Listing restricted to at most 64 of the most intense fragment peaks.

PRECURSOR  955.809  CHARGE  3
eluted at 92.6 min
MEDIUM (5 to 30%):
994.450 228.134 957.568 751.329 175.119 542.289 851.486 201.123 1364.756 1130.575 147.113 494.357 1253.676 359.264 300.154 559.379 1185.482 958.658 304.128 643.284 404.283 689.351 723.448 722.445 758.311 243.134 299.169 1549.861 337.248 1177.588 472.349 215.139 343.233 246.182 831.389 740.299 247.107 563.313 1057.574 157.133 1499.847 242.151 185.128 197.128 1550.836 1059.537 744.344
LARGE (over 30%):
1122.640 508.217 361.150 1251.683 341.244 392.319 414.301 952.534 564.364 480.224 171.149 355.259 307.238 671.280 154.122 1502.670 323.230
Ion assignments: 147.113 = y1 +K, 246.182 = y2 +V, 359.264 = y3 +L, 472.349 = y4 +L, 559.379 = y5 +S, 722.445 = y6 +Y, 851.486 = y7 +E, 952.534 = y8 +T, 1122.640 = y10 +GL, 1251.683 = y11 +E, 1364.756 = y12 +I, 247.107 = b2 +(+26)-YG, 304.128 = b3 +G, 361.150 = b4 +G, 508.217 = b5 +F, 671.280 = b6 +Y, 758.311 = b7 +S, 740.299 = b7-H2O, 1185.482 = b11-H2O, 480.224 = a5, 643.284 = a6, 299.169 = int(INA), 300.154 = int(IEG)
ID: (+26)-YGGGFYSTQDTINAIEGLTEYSLLVK - strong, 90%
Calculated mass: 2864.4120 Da | Intensity explained: 44% | Bond coverage: 17 of 25 | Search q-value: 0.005 | Organism: Homo sapiens | Order not shown by the fragments: Y1-G2, T8-A14, G17-L18

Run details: This one is from Homo sapiens. Sample conditions: material: laser-microdissected glomeruli (FFPE kidney biopsy); clinical group: dense deposit disease. The digesting enzyme was trypsin.